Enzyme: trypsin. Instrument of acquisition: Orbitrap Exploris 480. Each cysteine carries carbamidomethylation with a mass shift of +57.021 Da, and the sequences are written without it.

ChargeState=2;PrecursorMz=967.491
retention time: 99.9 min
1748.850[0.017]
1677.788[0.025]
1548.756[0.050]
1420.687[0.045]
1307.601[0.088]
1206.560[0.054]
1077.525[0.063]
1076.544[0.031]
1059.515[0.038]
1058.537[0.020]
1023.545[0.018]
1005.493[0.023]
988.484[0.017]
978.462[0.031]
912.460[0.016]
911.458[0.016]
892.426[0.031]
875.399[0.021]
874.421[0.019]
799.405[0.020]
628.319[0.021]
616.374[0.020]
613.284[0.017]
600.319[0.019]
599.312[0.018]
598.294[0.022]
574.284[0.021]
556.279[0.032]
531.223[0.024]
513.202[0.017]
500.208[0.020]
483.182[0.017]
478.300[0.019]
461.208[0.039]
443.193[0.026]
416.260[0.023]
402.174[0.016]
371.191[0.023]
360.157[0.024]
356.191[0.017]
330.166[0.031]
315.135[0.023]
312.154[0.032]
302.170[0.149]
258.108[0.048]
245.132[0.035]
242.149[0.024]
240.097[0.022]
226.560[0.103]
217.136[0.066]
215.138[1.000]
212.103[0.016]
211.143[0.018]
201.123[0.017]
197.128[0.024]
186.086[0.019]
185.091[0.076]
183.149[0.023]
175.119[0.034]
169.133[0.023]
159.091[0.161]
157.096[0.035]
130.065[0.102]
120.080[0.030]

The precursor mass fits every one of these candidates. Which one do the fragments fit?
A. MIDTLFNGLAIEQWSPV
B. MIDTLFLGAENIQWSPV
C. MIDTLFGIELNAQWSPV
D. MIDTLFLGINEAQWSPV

A
b and y ions matched in the spectrum: 9 for A, 6 for B, 6 for C and 6 for D.

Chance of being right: 99%
Identified fragments: y2 at 215.138, imm. W at 159.091, y3 at 302.170, internal SP at 185.091, a2 at 217.136, internal EQ at 258.108, b4 at 461.208, b10-NH3 at 1059.515, b2 at 245.132, internal SP-CO at 157.096, b5-H2O at 556.279, internal IDT-H2O at 312.154, b10 at 1076.544, b8 at 892.426, internal IDT at 330.166, imm. F at 120.080, b4-H2O at 443.193, y2-H2O at 197.128, b3 at 360.157, internal GLA at 242.149, b9 at 1005.493, internal IEQ at 371.191, y5-H2O at 598.294, internal EQ-H2O at 240.097, b5 at 574.284, b8-NH3 at 875.399, b10-H2O at 1058.537, b8-H2O at 874.421, b9-NH3 at 988.484, internal NGLA at 356.191, internal QWS at 402.174, y8-NH3 at 912.460, y8-H2O at 911.458